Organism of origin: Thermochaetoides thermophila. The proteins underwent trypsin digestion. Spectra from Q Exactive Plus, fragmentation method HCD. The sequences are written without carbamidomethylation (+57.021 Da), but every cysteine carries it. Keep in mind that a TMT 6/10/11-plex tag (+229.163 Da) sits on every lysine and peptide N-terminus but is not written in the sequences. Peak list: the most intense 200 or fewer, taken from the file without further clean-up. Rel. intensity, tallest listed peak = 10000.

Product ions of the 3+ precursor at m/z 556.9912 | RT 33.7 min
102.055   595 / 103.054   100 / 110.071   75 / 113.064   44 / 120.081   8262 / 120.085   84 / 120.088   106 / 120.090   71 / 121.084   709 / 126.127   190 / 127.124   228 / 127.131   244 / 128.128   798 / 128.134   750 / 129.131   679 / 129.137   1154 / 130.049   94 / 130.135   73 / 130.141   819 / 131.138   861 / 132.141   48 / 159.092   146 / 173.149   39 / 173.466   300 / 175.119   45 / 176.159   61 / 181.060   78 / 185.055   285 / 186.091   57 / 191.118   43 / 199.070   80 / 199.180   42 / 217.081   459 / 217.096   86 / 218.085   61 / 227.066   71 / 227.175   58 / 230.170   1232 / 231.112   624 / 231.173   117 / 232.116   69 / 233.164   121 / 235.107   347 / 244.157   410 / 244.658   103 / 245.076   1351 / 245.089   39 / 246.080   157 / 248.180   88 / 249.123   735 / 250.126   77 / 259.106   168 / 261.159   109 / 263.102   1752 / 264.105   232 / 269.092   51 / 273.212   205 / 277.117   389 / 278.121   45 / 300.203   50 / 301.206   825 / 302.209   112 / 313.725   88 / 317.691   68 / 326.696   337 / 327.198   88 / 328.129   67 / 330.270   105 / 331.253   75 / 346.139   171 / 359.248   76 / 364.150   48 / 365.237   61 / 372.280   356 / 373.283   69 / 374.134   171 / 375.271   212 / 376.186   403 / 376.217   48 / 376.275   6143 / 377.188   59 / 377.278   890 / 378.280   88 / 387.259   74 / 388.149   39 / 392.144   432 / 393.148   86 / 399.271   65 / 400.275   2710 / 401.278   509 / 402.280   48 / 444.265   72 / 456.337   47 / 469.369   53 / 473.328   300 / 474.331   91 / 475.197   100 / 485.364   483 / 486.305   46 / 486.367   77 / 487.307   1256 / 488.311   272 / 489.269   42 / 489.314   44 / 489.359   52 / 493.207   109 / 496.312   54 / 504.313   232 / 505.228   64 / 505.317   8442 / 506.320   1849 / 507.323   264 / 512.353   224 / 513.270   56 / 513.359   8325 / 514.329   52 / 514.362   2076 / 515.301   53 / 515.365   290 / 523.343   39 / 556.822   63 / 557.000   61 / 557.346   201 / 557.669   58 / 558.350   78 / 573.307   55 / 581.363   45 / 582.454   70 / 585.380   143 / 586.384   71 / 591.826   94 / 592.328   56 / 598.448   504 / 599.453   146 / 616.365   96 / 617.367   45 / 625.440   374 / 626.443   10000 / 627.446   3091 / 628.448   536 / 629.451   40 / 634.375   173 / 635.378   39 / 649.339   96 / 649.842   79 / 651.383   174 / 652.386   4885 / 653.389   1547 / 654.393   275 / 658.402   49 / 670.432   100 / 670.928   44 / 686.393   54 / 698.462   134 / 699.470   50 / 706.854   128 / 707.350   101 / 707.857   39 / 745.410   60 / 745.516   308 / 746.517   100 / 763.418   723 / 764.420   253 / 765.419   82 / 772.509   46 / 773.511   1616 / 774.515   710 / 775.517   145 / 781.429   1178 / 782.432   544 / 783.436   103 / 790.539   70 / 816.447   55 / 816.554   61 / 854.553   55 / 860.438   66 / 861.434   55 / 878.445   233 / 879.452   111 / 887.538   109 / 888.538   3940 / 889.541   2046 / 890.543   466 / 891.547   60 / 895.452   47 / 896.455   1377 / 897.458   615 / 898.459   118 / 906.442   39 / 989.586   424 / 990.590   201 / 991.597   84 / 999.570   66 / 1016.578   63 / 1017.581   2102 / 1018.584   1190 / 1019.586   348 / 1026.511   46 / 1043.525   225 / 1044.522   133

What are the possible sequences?
AVLLFDEFEK
How sure: very strong, 99%

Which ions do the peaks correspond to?
- 102.055: imm E
- 120.081: imm F
- 126.127: tag reporter
- 127.124: tag reporter
- 127.131: tag reporter
- 128.128: tag reporter
- 128.134: tag reporter
- 129.131: tag reporter
- 129.137: tag reporter
- 130.135: tag reporter
- 130.141: tag reporter
- 131.138: tag reporter
- 132.141: tag reporter M+1
- 199.180: LL-CO internal
- 217.081: DE-CO internal
- 218.085: DE-CO internal M+1
- 227.066: DE-H2O internal
- 227.175: LL internal
- 230.170: whole tag
- 231.173: whole tag M+1
- 233.164: LF-CO internal
- 235.107: FD-CO internal
- 244.157: y2-H2O++
- 244.658: y2-H2O++ M+1
- 245.076: DE internal
- 246.080: DE internal M+1
- 249.123: EF-CO internal
- 250.126: EF-CO internal M+1
- 259.106: EF-H2O internal
- 261.159: LF internal
- 263.102: FD internal
- 264.105: FD internal M+1
- 273.212: a1
- 277.117: EF internal
- 278.121: EF internal M+1
- 301.206: b1
- 302.209: b1 M+1
- 317.691: y3-H2O++
- 326.696: y3++
- 327.198: y3++ M+1
- 359.248: y1-NH3
- 372.280: a2
- 373.283: a2 M+1
- 374.134: FDE-H2O internal
- 376.186: LFD internal
- 376.275: y1
- 377.188: LFD internal M+1
- 377.278: y1 M+1
- 378.280: y1 M+2
- 392.144: FDE internal
- 393.148: FDE internal M+1
- 400.275: b2
- 401.278: b2 M+1
- 402.280: b2 M+2
- 485.364: a3
- 486.367: a3 M+1
- 487.307: y2-H2O
- 488.311: y2-H2O M+1
- 489.269: LLFD internal
- 489.314: y2-H2O M+2
- 505.228: LFDE internal
- 505.317: y2
- 506.320: y2 M+1
- 507.323: y2 M+2
- 513.359: b3
- 514.362: b3 M+1
- 515.365: b3 M+2
- 598.448: a4
- 599.453: a4 M+1
- 626.443: b4
- 627.446: b4 M+1
- 628.448: b4 M+2
- 629.451: b4 M+3
- 634.375: y3-H2O
- 635.378: y3-H2O M+1
- 652.386: y3
- 653.389: y3 M+1
- 654.393: y3 M+2
- 745.516: a5
- 746.517: a5 M+1
- 763.418: y4-H2O
- 764.420: y4-H2O M+1
- 765.419: y4-H2O M+2
- 773.511: b5
- 774.515: b5 M+1
- 775.517: b5 M+2
- 781.429: y4
- 782.432: y4 M+1
- 783.436: y4 M+2
- 878.445: y5-H2O
- 879.452: y5-H2O M+1
- 888.538: b6
- 889.541: b6 M+1
- 890.543: b6 M+2
- 891.547: b6 M+3
- 896.455: y5
- 897.458: y5 M+1
- 898.459: y5 M+2
- 989.586: a7
- 990.590: a7 M+1
- 991.597: a7 M+2
- 999.570: b7-H2O
- 1017.581: b7
- 1018.584: b7 M+1
- 1019.586: b7 M+2
- 1043.525: y6
- 1044.522: y6 M+1

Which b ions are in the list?
b1, b2, b3, b4, b5, b6 and b7.

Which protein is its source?
Putative heat shock protein (CTHT_0058070, G0SCQ6, Chaetomium thermophilum), residues 592 to 601.

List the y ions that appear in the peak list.
y1, y2, y3, y4, y5 and y6.